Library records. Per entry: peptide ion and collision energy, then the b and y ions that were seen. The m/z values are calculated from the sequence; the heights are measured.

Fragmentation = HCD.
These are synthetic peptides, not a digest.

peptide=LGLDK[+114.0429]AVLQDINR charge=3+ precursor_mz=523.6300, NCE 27
171.113	11	b(2)
175.119	6	y(1)
284.197	4	b(3)
289.162	12	y(2)
321.184	1	b(5)++
323.169	9	y(5)++
356.703	2	b(6)++
379.711	16	y(6)++
399.224	8	b(4)
402.246	20	y(3)
406.237	9	b(7)++
462.779	4	b(8)++
517.273	82	y(4)
526.809	2	b(9)++
584.322	4	b(10)++
585.833	9	y(9)++
641.362	15	b(5)
643.347	17	y(10)++
645.331	100	y(5)
699.889	18	y(11)++
712.399	39	b(6)
728.399	42	y(12)++
758.416	73	y(6)
811.467	71	b(7)
857.484	15	y(7)
924.551	11	b(8)
928.521	12	y(8)
1167.637	2	b(10)

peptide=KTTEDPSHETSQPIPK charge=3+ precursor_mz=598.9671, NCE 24
147.113	1	y(1)
230.150	4	b(2)
244.166	56	y(2)
448.709	9	b(8)++
454.302	5	y(4)
513.230	18	b(9)++
518.775	10	y(9)++
562.291	1	y(10)++
563.754	6	b(10)++
575.267	43	b(5)
607.270	4	b(11)++
610.817	100	y(11)++
668.331	8	y(12)++
669.393	5	y(6)
671.299	25	b(12)++
719.826	12	b(13)++
732.852	3	y(13)++
759.352	5	b(7)
770.441	14	y(7)
776.368	49	b(14)++
783.376	23	y(14)++
824.894	6	b(15)++
833.900	58	y(15)++
899.483	12	y(8)
1341.592	1	b(12)

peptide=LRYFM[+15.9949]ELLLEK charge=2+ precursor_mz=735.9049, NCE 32
147.113	91	y(1)
270.192	10	b(2)
276.155	82	y(2)
364.183	4	b(5)++
389.239	66	y(3)
428.705	37	b(6)++
433.256	3	b(3)
485.247	38	b(7)++
502.324	22	y(4)
541.789	12	b(8)++
580.324	8	b(4)
598.331	4	b(9)++
615.408	12	y(5)
679.363	3	y(10)++
744.450	4	y(6)
856.402	70	b(6)
891.486	2	y(7)
969.486	67	b(7)
1038.554	3	y(8)
1082.570	100	b(8)
1195.654	51	b(9)
1201.617	6	y(9)
1324.697	32	b(10)

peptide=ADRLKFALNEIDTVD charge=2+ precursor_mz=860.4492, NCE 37
233.113	49	y(2)
343.172	56	b(3)
401.732	21	b(7)++
456.257	38	b(4)
458.274	35	b(8)++
515.296	25	b(9)++
579.817	87	b(10)++
584.352	85	b(5)
636.359	30	b(11)++
693.872	55	b(12)++
731.420	36	b(6)
802.457	82	b(7)
915.541	77	b(8)
1029.584	53	b(9)
1158.627	100	b(10)
1271.711	17	b(11)
1386.738	41	b(12)

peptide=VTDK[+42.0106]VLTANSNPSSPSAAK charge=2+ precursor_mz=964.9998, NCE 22
147.113	5	y(1)
218.150	10	y(2)
289.187	3	y(3)
473.272	84	y(5)
486.256	43	b(4)
560.304	16	y(6)
585.324	58	b(5)
647.336	3	y(7)
698.408	54	b(6)
744.389	77	y(8)
799.456	23	b(7)
858.432	29	y(9)
864.942	6	y(17)++
870.493	35	b(8)
945.464	24	y(10)
984.536	12	b(9)
1059.506	85	y(11)
1071.568	17	b(10)
1130.544	57	y(12)
1185.611	25	b(11)
1231.591	100	y(13)
1344.675	93	y(14)
1443.744	23	y(15)
1456.728	19	b(14)